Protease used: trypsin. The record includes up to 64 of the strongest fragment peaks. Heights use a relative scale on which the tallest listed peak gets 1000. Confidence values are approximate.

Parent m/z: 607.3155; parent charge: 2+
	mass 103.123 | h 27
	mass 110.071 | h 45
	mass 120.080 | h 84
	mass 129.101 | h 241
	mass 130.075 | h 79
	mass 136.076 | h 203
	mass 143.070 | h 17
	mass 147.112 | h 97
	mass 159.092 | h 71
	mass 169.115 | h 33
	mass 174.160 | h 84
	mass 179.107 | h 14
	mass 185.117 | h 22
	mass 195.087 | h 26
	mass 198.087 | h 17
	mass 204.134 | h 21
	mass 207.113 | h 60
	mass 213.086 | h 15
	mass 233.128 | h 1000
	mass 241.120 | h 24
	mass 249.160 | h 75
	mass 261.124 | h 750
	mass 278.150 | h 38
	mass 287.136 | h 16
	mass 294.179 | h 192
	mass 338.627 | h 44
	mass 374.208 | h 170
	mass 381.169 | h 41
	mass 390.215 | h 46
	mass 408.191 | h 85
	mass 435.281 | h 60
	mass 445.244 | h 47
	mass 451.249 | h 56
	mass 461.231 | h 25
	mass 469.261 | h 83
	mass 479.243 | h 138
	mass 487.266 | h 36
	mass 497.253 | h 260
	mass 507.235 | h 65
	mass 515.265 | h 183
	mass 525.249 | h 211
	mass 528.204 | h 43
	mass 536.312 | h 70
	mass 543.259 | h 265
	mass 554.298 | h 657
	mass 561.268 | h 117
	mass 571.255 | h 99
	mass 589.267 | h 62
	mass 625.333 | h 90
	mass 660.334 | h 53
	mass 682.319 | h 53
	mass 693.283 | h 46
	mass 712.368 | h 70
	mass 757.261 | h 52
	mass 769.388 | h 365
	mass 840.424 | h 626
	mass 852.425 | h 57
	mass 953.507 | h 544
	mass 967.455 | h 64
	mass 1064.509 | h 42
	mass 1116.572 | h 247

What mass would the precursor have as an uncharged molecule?
First m/z − 1.00728, then × 2: 1212.616 Da.

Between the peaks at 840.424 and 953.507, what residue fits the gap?
gap=113.083; residue=leucine or isoleucine (L/I); residue mass=113.084

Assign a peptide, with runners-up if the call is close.
  PYLAGSAPYFK - 99%

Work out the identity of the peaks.
120.080,immonium F
129.101,y1-H2O
136.076,immonium Y
147.112,y1
233.128,a2
261.124,b2
287.136,int(AGSA)
294.179,y2
374.208,b3
408.191,int(PYF)
445.244,b4
554.298,y4
625.333,y5
660.334,b7
712.368,y6
769.388,y7
840.424,y8
953.507,y9
1116.572,y10

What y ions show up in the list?
y1, y2, y4, y5, y6, y7, y8, y9 and y10.

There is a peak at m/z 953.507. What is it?
m/z 953.507 is labelled y9, which refers to the last 9 residues (LAGSAPYFK), charge 1+.

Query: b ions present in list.
b2, b3, b4 and b7.